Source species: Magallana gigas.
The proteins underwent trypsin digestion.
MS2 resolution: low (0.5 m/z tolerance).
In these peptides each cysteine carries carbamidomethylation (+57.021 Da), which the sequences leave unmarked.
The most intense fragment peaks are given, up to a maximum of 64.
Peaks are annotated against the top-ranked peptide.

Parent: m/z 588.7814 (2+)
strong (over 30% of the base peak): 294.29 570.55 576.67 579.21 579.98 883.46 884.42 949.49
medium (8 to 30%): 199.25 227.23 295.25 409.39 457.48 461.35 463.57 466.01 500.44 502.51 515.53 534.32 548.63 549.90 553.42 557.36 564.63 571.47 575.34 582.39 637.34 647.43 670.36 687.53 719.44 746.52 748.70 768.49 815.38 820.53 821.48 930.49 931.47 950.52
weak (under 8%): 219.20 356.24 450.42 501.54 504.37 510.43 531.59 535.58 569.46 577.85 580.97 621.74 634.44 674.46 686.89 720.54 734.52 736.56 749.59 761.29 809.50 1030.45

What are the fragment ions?
y2 +FK = 294.29 | y3 +D = 409.39 | y5 +YD = 687.53 | y6 +K = 815.38 | y7 +D = 930.49 | y7++ = 466.01 | y8++ +V = 515.53 | b6 = 768.49 | b7 +D = 883.46 | b8 +F = 1030.45 | y5-NH3 = 670.36 | a2 = 219.20 | b7 M+1 = 884.42 | y7 M+1 = 931.47

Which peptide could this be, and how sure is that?
FVDKYDDFK
How sure: confident, 99%
Lower-ranked matches: none

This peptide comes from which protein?
Dipeptidase (CGI_10017778, K1QAA3), residues 177 to 185; it is shared, with other genes numbering 3.

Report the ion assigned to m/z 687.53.
m/z 687.53 = y5; the last 5 residues (YDDFK), charge 1+.